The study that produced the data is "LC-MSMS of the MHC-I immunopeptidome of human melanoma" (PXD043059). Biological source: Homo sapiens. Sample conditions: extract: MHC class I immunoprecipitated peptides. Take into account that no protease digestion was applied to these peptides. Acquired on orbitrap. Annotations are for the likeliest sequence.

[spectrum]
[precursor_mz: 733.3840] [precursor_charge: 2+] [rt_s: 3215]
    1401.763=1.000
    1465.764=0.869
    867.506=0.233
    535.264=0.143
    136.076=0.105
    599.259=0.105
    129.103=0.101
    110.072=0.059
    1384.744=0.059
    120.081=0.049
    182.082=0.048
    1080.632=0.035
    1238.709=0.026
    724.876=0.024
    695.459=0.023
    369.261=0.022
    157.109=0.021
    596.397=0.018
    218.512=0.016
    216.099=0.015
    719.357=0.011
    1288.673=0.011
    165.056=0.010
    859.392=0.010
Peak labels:
* 182.082 = y1
* 599.259 = y5
* 596.397 = b5
* 695.459 = b6
* 867.506 = b8
* 1080.632 = b10
* 535.264 = y5-CH4SO
* 724.876 = precursor-NH3++
* 1465.764 = precursor
* 136.076 = immonium Y
Proposed peptide: RVQLVVGDGRM[Oxidation]GY 0.90
Molecular formula: C62H104N20O19S; Explained intensity: 53%; Organism: Homo sapiens